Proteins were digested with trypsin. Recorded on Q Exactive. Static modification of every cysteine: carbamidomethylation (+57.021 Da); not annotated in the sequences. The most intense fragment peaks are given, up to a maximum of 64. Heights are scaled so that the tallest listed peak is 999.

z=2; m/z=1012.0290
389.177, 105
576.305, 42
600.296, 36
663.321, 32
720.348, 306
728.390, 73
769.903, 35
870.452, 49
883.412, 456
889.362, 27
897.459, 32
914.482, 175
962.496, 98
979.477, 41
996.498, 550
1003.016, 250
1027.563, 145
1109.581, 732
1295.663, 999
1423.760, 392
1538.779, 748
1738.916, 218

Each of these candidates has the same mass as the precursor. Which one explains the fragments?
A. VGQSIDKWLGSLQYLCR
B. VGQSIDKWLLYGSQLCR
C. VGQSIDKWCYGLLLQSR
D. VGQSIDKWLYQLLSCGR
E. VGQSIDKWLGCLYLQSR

Result: B, VGQSIDKWLLYGSQLCR. For the b and y ions, the match counts are 12 for A, 15 for B, 10 for C, 12 for D and 12 for E.

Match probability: 0.99
Assignments:
mz,ion
663.321,y5
720.348,y6
883.412,y7
996.498,y8
1109.581,y9
1295.663,y10
1423.760,y11
1538.779,y12
769.903,y12++
1738.916,y14
962.496,y16++
600.296,b6
728.390,b7
914.482,b8
1027.563,b9
979.477,y8-NH3
897.459,b8-NH3
1003.016,precursor-H2O++